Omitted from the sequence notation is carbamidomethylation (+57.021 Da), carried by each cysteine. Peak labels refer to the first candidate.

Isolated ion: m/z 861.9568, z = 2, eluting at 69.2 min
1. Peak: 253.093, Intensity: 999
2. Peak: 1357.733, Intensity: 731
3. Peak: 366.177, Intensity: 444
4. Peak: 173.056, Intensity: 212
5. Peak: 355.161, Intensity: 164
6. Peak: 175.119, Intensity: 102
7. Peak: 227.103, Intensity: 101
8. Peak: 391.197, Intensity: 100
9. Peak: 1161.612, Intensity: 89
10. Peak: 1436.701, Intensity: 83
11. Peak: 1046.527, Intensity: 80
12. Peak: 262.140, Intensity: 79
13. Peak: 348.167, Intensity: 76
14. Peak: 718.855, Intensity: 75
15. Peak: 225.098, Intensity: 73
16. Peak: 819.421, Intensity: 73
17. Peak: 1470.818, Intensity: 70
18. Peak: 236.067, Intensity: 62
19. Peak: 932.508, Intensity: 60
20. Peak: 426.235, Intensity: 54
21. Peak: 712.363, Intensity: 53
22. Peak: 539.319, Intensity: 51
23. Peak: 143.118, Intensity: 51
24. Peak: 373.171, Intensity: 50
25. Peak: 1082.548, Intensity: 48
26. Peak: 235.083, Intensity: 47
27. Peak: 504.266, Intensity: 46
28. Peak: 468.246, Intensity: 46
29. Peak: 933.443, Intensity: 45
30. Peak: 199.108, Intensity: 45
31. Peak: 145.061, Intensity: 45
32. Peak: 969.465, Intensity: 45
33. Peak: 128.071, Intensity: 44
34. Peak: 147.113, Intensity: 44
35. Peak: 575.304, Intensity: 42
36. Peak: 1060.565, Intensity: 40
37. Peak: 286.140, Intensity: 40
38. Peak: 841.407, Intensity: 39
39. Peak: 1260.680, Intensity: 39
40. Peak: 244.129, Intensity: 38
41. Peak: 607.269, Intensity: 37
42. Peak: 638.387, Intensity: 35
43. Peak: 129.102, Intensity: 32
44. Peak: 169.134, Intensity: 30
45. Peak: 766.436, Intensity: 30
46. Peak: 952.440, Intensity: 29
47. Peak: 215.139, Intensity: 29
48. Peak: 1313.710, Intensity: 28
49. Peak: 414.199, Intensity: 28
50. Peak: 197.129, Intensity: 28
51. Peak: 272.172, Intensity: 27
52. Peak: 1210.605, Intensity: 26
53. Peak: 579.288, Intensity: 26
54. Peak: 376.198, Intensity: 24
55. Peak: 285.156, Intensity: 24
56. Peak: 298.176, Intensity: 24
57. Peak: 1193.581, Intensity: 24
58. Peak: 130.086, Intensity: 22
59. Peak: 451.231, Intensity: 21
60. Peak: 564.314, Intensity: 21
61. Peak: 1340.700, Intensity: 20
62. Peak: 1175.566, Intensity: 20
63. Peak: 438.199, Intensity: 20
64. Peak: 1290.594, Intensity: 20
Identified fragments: 175.12 -> y1 +R, 391.20 -> y3 +TD, 607.27 -> y5 +TD, 819.42 -> y7 +VI, 932.51 -> y8 +I, 1060.57 -> y9 +Q, 1161.61 -> y10 +T, 1260.68 -> y11 +V, 1357.73 -> y12 +P, 1470.82 -> y13 +L, 253.09 -> b2 +DH, 366.18 -> b3 +L, 1340.70 -> y12-NH3, 235.08 -> b2-H2O, 348.17 -> b3-H2O, 225.10 -> a2, 169.13 -> internal PV-CO, 197.13 -> internal PV, 215.14 -> internal IT, 298.18 -> internal PVT, 426.24 -> internal PVTQ, 539.32 -> internal PVTQI, 638.39 -> internal PVTQIV
Hits:
1. DHLPVTQIVITDTDR (firm, 99%)
Chemical formula: C74H123N21O26 | Monoisotopic mass: 1721.8948 Da | Share of listed intensity explained: 62% | Bonds covered: 10 of 14 | Taxon: Homo sapiens | Observed mass: 1721.899 Da

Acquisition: Species: Homo sapiens. Sample conditions: clinical group: histologically normal; time: fetal; material: brain; extract: basic reversed-phase peptide fractionation; method: basic reversed-phase fractionation, LTQ Orbitrap Elite; fraction: 06. Proteolytic enzyme: trypsin. Peptides were fragmented with HCD.